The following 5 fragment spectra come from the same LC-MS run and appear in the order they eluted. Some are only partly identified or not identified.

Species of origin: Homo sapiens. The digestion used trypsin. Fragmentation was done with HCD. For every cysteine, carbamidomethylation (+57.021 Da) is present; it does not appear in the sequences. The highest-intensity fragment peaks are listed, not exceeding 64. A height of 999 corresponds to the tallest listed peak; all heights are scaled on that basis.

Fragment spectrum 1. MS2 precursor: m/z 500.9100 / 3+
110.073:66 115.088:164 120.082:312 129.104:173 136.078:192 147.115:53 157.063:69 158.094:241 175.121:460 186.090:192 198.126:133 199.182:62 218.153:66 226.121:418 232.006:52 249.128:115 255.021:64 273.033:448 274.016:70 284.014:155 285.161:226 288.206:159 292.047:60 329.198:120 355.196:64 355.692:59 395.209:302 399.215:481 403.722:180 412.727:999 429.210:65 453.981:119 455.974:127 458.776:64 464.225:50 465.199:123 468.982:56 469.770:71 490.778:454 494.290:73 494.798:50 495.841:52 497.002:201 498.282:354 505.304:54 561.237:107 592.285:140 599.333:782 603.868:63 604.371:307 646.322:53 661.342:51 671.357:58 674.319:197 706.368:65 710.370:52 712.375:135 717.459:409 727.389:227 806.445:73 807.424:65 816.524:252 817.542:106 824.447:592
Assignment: [Carbamyl]-SCCLIPQTVSHR
Posterior probability: 99%
Ions assigned:
175.121  y1
399.215  y3
498.282  y4
599.333  y5
727.389  y6
824.447  y7
412.727  y7(2+)
158.094  y1-NH3
710.370  y6-NH3
355.196  y6-H2O(2+)
807.424  y7-NH3
403.722  y7-H2O(2+)
110.073  imm H

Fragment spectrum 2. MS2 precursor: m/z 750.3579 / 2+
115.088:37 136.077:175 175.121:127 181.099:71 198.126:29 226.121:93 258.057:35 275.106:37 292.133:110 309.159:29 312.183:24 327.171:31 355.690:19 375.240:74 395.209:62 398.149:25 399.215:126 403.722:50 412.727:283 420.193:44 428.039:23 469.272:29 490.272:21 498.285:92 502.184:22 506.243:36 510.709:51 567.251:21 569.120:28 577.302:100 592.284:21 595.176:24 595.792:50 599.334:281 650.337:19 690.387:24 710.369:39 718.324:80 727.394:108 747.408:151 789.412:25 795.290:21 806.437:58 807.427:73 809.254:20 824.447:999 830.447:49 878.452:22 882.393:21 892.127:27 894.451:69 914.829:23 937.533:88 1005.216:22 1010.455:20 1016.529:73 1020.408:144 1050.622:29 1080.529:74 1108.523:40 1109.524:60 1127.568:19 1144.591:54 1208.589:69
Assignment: [Acetyl]-SCCLIPQTVSHR
Posterior probability: 99%
Ions assigned:
175.121  y1
312.183  y2
399.215  y3
498.285  y4
599.334  y5
727.394  y6
824.447  y7
412.727  y7(2+)
937.533  y8
469.272  y8(2+)
1050.622  y9
710.369  y6-NH3
355.690  y6-NH3(2+)
806.437  y7-H2O
807.427  y7-NH3
403.722  y7-H2O(2+)
198.126  PQ-CO internal
226.121  PQ internal
309.159  PQT-H2O internal
327.171  PQT internal
650.337  PQTVSH internal

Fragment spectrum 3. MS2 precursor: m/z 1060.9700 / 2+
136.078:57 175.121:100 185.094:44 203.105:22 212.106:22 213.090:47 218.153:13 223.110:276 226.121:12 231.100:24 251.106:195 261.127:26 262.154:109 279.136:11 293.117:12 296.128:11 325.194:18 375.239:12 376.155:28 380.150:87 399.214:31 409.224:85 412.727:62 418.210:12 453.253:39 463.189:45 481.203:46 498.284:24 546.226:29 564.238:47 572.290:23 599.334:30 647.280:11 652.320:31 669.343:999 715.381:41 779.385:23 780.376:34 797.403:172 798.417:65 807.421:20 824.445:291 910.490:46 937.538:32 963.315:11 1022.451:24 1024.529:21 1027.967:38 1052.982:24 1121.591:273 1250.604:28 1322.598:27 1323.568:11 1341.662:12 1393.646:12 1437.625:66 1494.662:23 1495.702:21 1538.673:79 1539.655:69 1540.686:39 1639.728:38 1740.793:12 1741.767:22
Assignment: [Acetyl]-SYETTTDCPNLQPYFSR
Posterior probability: 99%
Ions assigned:
175.121  y1
262.154  y2
409.224  y3
572.290  y4
669.343  y5
797.403  y6
910.490  y7
1024.529  y8
1121.591  y9
293.117  b2
652.320  y5-NH3
780.376  y6-NH3
185.094  TT-H2O internal
203.105  TT internal
212.106  PN internal
213.090  ET-H2O internal
226.121  QP internal
231.100  ET internal
261.127  PY internal
325.194  PNL internal
453.253  PNLQ internal
136.078  imm Y

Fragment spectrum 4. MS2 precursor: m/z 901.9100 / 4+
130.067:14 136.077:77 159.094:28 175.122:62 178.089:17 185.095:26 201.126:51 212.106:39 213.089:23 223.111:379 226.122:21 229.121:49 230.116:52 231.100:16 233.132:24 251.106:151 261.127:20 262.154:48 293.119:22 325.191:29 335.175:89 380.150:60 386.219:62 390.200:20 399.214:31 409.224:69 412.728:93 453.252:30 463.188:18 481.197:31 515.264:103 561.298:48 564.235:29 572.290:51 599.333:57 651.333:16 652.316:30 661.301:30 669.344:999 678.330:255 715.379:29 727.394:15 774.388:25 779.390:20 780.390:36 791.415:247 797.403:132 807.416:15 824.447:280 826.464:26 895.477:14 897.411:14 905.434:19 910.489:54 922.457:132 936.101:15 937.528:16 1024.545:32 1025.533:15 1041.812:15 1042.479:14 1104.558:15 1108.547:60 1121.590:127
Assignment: [Acetyl]-ITFYEDRAFQGRSYETTTDCPNLQPYFSR
Posterior probability: 90%
Ions assigned:
175.122  y1
262.154  y2
409.224  y3
572.290  y4
669.344  y5
335.175  y5(2+)
797.403  y6
910.489  y7
1121.590  y9
561.298  y9(2+)
651.333  y5-H2O
652.316  y5-NH3
779.390  y6-H2O
390.200  y6-H2O(2+)
1104.558  y9-NH3
212.106  PN internal
213.089  ET-H2O internal
223.111  SY-CO internal
226.122  QP internal
231.100  ET internal
233.132  PY-CO internal
251.106  SY internal
261.127  PY internal
293.119  YE internal
325.191  PNL internal
380.150  SYE internal
453.252  PNLQ internal
481.197  SYET internal
136.077  imm Y

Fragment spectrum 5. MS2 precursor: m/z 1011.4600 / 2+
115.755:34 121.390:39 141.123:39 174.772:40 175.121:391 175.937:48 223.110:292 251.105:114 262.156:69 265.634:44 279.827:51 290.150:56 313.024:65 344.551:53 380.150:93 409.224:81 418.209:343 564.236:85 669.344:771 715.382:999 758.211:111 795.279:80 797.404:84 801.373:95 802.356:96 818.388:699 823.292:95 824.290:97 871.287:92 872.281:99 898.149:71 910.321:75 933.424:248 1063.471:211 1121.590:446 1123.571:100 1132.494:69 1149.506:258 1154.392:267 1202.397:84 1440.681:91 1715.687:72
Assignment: LAEEFPGQ[Deamidated]SQDVTGGSQDR
Posterior probability: 30%
Could also be: LAEEFPGQSQDVTGGSQDR via the M+1 peak [20%]; LAEEFPGQSQ[Deamidated]DVTGGSQDR [5%]
Ions assigned, assuming the first:
175.121  y1
290.150  y2
418.209  y3
1149.506  y11
801.373  y8-H2O
802.356  y8-NH3
1132.494  y11-NH3